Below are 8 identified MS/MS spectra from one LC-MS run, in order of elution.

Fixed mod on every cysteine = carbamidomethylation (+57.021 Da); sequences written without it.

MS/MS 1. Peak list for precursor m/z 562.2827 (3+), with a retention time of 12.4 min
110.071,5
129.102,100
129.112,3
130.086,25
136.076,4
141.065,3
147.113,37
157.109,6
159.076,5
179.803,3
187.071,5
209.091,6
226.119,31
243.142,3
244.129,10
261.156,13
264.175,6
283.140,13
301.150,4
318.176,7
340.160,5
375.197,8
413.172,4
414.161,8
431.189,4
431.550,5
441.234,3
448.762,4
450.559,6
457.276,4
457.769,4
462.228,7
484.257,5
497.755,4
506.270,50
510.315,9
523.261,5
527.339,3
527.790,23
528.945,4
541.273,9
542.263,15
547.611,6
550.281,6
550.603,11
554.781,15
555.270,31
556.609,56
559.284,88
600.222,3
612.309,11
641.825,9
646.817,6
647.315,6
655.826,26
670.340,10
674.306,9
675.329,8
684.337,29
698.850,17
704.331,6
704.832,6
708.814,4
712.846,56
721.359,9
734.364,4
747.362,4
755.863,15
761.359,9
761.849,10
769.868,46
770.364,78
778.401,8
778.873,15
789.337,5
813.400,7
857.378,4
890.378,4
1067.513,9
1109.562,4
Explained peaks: 147.113 is y1 +K, 261.156 is y2 +N, 318.176 is y3 +G, 375.197 is y4 +G, 462.228 is y5 +S, 559.284 is y6 +P, 674.306 is y7 +D, 789.337 is y8 +D, 890.378 is y9 +T, 527.339 is b4, 264.175 is b4++, 506.270 is b9++, 612.309 is b11++ +DP, 655.826 is b12++ +S, 684.337 is b13++ +G, 712.846 is b14++ +G, 769.868 is b15++ +N, 129.102 is y1-H2O, 130.086 is y1-NH3, 244.129 is y2-NH3, 301.150 is y3-NH3, 541.273 is y6-H2O, 755.863 is y15-H2O++, 510.315 is b4-NH3, 497.755 is b9-NH3++, 554.781 is b10-H2O++, 555.270 is b10-NH3++, 646.817 is b12-H2O++, 647.315 is b12-NH3++, 675.329 is b13-H2O++, 704.331 is b14-NH3++, 761.359 is b15-NH3++, 129.112 is a1, 556.609 is prec-NH3+++, 600.222 is int(PGNTDD), 704.832 is b14-NH3++ isotope, 770.364 is b15++ isotope
Candidate: RITRPGNTDDPSGGNK (confidence 99%)
Bond coverage: 10 of 15; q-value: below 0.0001; Order not shown by the fragments: R1-R4, P5-N7

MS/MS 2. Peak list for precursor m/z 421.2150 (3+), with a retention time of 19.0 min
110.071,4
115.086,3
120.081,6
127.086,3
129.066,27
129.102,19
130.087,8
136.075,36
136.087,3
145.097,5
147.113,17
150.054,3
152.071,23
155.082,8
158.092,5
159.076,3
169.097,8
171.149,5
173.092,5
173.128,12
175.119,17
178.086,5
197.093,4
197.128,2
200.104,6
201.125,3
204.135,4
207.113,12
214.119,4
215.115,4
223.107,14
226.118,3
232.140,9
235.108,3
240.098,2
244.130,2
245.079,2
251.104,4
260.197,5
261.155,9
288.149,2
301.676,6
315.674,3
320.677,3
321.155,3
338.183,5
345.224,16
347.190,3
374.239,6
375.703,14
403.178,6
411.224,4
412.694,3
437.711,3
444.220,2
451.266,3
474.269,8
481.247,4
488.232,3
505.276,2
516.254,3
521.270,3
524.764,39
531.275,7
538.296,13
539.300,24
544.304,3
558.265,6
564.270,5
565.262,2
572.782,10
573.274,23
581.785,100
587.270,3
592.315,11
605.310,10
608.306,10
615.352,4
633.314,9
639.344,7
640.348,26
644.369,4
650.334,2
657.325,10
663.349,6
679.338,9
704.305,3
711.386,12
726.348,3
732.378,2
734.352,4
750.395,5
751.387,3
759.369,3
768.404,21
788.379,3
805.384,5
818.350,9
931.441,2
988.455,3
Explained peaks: 175.119 is y1 +R, 232.140 is y2 +G, 345.224 is y3 +I, 474.269 is y4 +E, 605.310 is y5 +M, 734.352 is y6 +E, 805.384 is y7 +A, 481.247 is y8++ +R, 524.764 is y9++ +S, 581.785 is y10++ +N, 214.119 is b2 +VN, 657.325 is b6, 788.379 is b7 +M, 158.092 is y1-NH3, 215.115 is y2-NH3, 516.254 is y9-NH3++, 572.782 is y10-H2O++, 573.274 is y10-NH3++, 197.093 is b2-NH3, 444.220 is int(SRAE), 488.232 is int(RAEM)
Candidate: VNSRAEMEIGR (confidence 99%)
Bond coverage: 10 of 10; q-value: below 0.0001; Order not shown by the fragments: none
Probable co-eluting peptide: AGATSLYR (2+, m/z 419.72): 129.066 is b2, 200.104 is b3, 338.183 is y2, 451.266 is y3, 538.296 is y4, 639.344 is y5

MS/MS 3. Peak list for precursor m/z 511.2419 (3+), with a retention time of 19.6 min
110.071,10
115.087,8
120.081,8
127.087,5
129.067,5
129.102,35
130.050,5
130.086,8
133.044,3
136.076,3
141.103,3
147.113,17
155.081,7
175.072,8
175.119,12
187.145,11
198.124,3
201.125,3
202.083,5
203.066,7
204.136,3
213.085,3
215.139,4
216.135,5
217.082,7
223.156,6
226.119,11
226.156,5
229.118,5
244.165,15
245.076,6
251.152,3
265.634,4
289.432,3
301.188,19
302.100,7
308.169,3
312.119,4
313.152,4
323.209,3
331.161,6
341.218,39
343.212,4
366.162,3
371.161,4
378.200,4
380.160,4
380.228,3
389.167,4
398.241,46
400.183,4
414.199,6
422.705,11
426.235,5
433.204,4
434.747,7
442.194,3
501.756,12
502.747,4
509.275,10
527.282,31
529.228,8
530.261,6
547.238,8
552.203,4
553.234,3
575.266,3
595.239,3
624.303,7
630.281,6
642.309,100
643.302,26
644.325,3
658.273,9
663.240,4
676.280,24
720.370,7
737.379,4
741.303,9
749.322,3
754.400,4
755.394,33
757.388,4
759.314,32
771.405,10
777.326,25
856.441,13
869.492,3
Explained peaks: 147.113 is y1 +K, 244.165 is y2 +P, 341.218 is y3 +P, 398.241 is y4 +G, 527.282 is y5 +E, 642.309 is y6 +D, 755.394 is y7 +L, 378.200 is y7++, 856.441 is y8 +T, 203.066 is b2 +DS, 331.161 is b3 +K, 547.238 is b5 +SE, 676.280 is b6 +E, 777.326 is b7 +T, 389.167 is b7++, 129.102 is y1-H2O, 130.086 is y1-NH3, 226.156 is y2-H2O, 323.209 is y3-H2O, 380.228 is y4-H2O, 509.275 is y5-H2O, 624.303 is y6-H2O, 737.379 is y7-H2O, 313.152 is b3-H2O, 400.183 is b4-H2O, 529.228 is b5-H2O, 658.273 is b6-H2O, 759.314 is b7-H2O, 380.160 is b7-H2O++, 175.072 is a2, 127.087 is int(GP-CO), 155.081 is int(GP), 187.145 is int(TL-CO), 198.124 is int(SK-H2O), 201.125 is int(LD-CO), 215.139 is int(TL), 216.135 is int(SK), 217.082 is int(SE), 229.118 is int(LD), 245.076 is int(DE), 302.100 is int(DEG)
Candidate: DSKSEETLDEGPPK (confidence 99%)
Bond coverage: 11 of 13; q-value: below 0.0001; Protein's organism: Mus musculus; Order not shown by the fragments: D1-S2, S4-E5

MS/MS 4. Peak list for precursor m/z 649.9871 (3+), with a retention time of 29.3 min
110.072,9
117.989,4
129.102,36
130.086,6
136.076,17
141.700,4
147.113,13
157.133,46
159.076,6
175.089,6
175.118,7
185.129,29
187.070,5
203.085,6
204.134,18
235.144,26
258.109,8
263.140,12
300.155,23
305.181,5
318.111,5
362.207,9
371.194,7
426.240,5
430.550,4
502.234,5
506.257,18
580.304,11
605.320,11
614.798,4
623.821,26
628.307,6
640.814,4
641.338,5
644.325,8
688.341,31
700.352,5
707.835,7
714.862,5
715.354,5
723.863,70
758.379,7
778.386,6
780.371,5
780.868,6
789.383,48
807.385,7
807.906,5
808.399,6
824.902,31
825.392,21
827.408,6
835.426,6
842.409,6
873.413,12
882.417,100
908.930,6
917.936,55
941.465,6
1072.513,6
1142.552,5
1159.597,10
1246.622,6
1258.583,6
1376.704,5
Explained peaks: 147.113 is y1 +K, 204.134 is y2 +G, 305.181 is y3 +T, 362.207 is y4 +G, 506.257 is y6 +GS, 605.320 is y7 +V, 1159.597 is y12, 580.304 is y12++, 1246.622 is y13 +S, 623.821 is y13++, 688.341 is y14++ +E, 723.863 is y15++ +A, 789.383 is y16++ +M, 824.902 is y17++ +A, 882.417 is y18++ +D, 917.936 is y19++ +A, 185.129 is b2 +LA, 300.155 is b3 +D, 371.194 is b4 +A, 502.234 is b5 +M, 129.102 is y1-H2O, 130.086 is y1-NH3, 714.862 is y15-H2O++, 715.354 is y15-NH3++, 780.371 is y16-H2O++, 780.868 is y16-NH3++, 873.413 is y18-H2O++, 908.930 is y19-H2O++, 157.133 is a2, 159.076 is int(GT), 175.089 is int(AM-CO), 187.070 is int(AD), 203.085 is int(AM), 258.109 is int(ADA), 318.111 is int(DAM)
Candidate: LADAMAESPSRDVVGSGTGK (confidence 99%)
Bond coverage: 14 of 19; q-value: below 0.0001; Protein's organism: Mus musculus; Order not shown by the fragments: P9-V13, G15-S16

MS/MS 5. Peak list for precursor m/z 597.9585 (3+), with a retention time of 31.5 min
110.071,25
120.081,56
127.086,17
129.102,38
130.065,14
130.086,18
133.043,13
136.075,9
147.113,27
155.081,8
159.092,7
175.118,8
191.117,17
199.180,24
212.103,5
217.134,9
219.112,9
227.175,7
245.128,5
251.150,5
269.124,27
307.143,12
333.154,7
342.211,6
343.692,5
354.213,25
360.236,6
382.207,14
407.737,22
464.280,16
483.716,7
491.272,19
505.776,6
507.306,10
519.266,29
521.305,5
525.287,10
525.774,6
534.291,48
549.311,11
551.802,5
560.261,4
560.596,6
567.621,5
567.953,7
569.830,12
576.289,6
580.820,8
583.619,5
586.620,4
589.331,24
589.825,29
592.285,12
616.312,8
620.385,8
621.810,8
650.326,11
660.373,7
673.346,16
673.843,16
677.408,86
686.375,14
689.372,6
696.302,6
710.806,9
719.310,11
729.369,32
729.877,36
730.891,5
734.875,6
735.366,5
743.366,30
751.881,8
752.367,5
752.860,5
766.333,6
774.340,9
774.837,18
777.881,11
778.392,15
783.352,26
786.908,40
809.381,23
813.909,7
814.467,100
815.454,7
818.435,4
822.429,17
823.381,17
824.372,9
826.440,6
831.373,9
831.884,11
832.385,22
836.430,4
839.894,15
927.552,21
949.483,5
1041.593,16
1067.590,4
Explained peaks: 147.113 is y1 +K, 307.143 is y2 +C, 483.716 is y7++, 783.352 is y12++, 839.894 is y13++ +L, 560.261 is y13+++, 227.175 is b2 +LL, 826.440 is b7, 621.810 is b10++ +RME, 650.326 is b11++ +G, 743.366 is b12++ +W, 823.381 is b13++ +C, 129.102 is y1-H2O, 130.086 is y1-NH3, 710.806 is y11-NH3++, 774.340 is y12-H2O++, 774.837 is y12-NH3++, 831.373 is y13-NH3++, 199.180 is a2, 592.285 is prec-NH3+++, 133.043 is imm C(cam), 159.092 is imm W, 560.596 is y13+++ isotope
Candidate: LLQAERDRMEGWCK (confidence 99%)
Bond coverage: 7 of 13; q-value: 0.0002; Protein's organism: Mus musculus; Order not shown by the fragments: Q3-D7, R8-E10

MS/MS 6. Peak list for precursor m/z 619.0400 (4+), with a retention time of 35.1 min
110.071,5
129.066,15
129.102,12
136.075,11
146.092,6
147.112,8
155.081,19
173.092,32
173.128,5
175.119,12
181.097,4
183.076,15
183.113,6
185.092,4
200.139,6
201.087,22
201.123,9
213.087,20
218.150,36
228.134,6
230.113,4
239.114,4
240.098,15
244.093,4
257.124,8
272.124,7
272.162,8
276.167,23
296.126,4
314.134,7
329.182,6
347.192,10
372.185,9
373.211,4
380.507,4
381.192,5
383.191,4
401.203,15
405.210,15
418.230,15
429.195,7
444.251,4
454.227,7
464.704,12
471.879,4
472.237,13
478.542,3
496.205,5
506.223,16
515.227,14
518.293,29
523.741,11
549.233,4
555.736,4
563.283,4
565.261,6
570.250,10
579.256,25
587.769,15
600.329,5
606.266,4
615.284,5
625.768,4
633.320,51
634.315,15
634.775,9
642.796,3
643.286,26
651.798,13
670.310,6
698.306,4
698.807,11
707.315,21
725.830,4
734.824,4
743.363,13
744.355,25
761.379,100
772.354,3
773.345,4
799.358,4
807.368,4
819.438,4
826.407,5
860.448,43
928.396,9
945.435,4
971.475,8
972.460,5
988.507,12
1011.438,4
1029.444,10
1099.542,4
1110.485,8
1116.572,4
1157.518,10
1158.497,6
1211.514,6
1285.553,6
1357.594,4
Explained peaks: 175.119 is y1 +R, 276.167 is y2 +T, 405.210 is y3 +E, 518.293 is y4 +L, 633.320 is y5 +D, 761.379 is y6 +Q, 381.192 is y6++, 860.448 is y7 +V, 988.507 is y8 +Q, 1116.572 is y9 +Q, 201.087 is b2 +EA, 1357.594 is b12, 743.363 is y6-H2O, 744.355 is y6-NH3, 372.185 is y6-H2O++, 971.475 is y8-NH3, 1099.542 is y9-NH3, 183.076 is b2-H2O, 496.205 is b5-H2O, 555.736 is b10-H2O++, 1211.514 is b11-H2O, 606.266 is b11-H2O++, 173.092 is a2, 185.092 is int(PD-CO), 200.139 is int(QV-CO), 213.087 is int(PD), 228.134 is int(QV), 230.113 is int(TQ), 244.093 is int(QD), 257.124 is int(QQ), 296.126 is int(PDT-H2O), 314.134 is int(PDT)
Candidate: EAPDTAEREETQQQVQDLETR (confidence 99%)
Bond coverage: 10 of 20; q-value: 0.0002; Protein's organism: Mus musculus; Order not shown by the fragments: E1-A2, P3-Q12

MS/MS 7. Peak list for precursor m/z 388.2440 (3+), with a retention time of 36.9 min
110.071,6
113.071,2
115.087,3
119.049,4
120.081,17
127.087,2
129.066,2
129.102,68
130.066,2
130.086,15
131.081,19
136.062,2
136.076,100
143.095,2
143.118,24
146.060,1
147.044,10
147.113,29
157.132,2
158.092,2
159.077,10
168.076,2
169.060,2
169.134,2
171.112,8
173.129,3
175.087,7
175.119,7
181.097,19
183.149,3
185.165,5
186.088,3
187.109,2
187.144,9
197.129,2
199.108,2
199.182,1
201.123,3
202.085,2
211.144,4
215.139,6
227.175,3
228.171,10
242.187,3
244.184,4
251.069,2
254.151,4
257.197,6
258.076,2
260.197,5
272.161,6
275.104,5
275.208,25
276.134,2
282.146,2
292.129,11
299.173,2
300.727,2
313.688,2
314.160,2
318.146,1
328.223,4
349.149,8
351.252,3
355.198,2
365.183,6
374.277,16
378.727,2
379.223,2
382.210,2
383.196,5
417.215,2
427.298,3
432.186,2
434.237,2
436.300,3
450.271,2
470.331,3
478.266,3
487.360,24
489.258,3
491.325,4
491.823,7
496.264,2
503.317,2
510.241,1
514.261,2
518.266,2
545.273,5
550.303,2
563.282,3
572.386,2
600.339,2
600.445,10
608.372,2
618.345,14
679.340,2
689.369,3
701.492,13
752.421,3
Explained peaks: 147.113 is y1 +K, 275.208 is y2 +K, 374.277 is y3 +V, 487.360 is y4 +L, 244.184 is y4++, 600.445 is y5 +I, 300.727 is y5++, 701.492 is y6 +T, 351.252 is y6++, 436.300 is y8++ +GL, 292.129 is b2 +YQ, 349.149 is b3 +G, 563.282 is b5 +LT, 129.102 is y1-H2O, 130.086 is y1-NH3, 257.197 is y2-H2O, 470.331 is y4-NH3, 427.298 is y8-H2O++, 491.325 is y9-H2O++, 491.823 is y9-NH3++, 275.104 is b2-NH3, 545.273 is b5-H2O, 143.118 is int(GL-CO), 158.092 is int(QG-CO), 171.112 is int(GL), 186.088 is int(QG), 187.144 is int(LT-CO), 197.129 is int(LT-H2O), 199.182 is int(IL-CO), 215.139 is int(LT), 227.175 is int(IL), 228.171 is int(VK), 254.151 is int(GLT-H2O), 272.161 is int(GLT), 299.173 is int(QGL), 328.223 is int(LTI), 136.076 is imm Y
Candidate: YQGLTILVKK (confidence 99%)
Bond coverage: 8 of 9; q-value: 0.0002; Order not shown by the fragments: Y1-Q2

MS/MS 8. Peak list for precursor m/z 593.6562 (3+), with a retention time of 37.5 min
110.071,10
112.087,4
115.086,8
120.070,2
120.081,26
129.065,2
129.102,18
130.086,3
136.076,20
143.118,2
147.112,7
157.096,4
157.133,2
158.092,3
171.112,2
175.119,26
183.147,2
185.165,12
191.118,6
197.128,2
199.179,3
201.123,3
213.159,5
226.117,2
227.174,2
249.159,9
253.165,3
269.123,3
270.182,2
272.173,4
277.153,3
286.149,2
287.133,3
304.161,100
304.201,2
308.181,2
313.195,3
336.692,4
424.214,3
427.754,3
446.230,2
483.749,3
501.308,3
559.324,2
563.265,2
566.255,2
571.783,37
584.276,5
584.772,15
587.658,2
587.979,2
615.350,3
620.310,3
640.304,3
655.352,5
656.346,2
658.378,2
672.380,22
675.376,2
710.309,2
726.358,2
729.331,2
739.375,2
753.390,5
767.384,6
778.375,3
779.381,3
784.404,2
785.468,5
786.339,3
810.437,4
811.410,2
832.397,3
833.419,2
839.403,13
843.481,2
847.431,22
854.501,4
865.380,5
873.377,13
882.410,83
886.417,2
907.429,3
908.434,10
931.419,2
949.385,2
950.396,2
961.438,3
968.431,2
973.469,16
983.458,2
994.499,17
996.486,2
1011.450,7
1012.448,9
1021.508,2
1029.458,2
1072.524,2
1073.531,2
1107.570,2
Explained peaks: 175.119 is y1 +R, 272.173 is y2 +P, 501.308 is y4 +TK, 615.350 is y5 +N, 308.181 is y5++, 672.380 is y6 +G, 336.692 is y6++, 785.468 is y7 +L, 227.174 is b2 +IL, 675.376 is b5 +REY, 847.431 is b7 +GD, 424.214 is b7++, 994.499 is b8 +F, 1107.570 is b9 +L, 158.092 is y1-NH3, 655.352 is y6-NH3, 199.179 is a2, 587.658 is prec-H2O+++, 587.979 is prec-NH3+++, 112.087 is imm R-NH3, 120.081 is imm F, 136.076 is imm Y
Candidate: ILREYGDFLGNTKPR (confidence 99%)
Bond coverage: 9 of 14; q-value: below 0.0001; Protein's organism: Mus musculus; Order not shown by the fragments: R3-Y5, G6-D7, T12-K13

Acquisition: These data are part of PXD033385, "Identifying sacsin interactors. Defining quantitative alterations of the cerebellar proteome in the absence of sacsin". The study covers Homo sapiens and Mus musculus. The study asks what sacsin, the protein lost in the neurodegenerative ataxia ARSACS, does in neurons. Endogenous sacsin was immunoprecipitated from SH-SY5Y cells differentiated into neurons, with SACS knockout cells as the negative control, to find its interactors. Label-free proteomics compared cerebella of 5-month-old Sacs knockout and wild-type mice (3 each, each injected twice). Conditions of this sample: strain: C57BL/6; material: cerebellum; genotype: Sacs knockout; extract: whole tissue lysate (8 M urea); method: Orbitrap Exploris 480. The protein sample was treated with trypsin for digestion. Method used for fragmentation: HCD.